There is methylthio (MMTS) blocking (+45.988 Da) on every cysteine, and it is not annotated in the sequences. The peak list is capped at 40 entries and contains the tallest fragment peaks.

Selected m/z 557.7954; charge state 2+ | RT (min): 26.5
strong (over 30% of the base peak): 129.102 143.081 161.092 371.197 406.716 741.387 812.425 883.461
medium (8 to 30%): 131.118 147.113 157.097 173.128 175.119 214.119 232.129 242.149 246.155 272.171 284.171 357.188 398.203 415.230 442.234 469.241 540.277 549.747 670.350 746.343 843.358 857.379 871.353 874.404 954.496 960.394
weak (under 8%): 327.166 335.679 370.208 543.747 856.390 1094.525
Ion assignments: 161.092 -> y2 +AA, 232.129 -> y3 +A, 415.230 -> b4, 670.350 -> b7 +PSA, 335.679 -> b7²⁺, 741.387 -> b8 +A, 371.197 -> b8²⁺, 812.425 -> b9 +A, 406.716 -> b9²⁺, 883.461 -> b10 +A, 442.234 -> b10²⁺, 954.496 -> b11 +A, 143.081 -> y2-H2O, 214.119 -> y3-H2O, 327.166 -> b3-NH3, 398.203 -> b4-NH3, 469.241 -> b11-NH3²⁺
Call: KSQAPSAAAAAAA
ID confidence: 0.99
Lower-ranked matches: none found
Formula: C46H79N15O17
Precursor neutral mass: 1113.576 Da
Stretches of unproven order: K1-A4, P5-A7

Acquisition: organism=Marchantia polymorpha. The digestion used trypsin. The measurements used Orbitrap Exploris 480 as the mass spectrometer and HCD for fragmentation.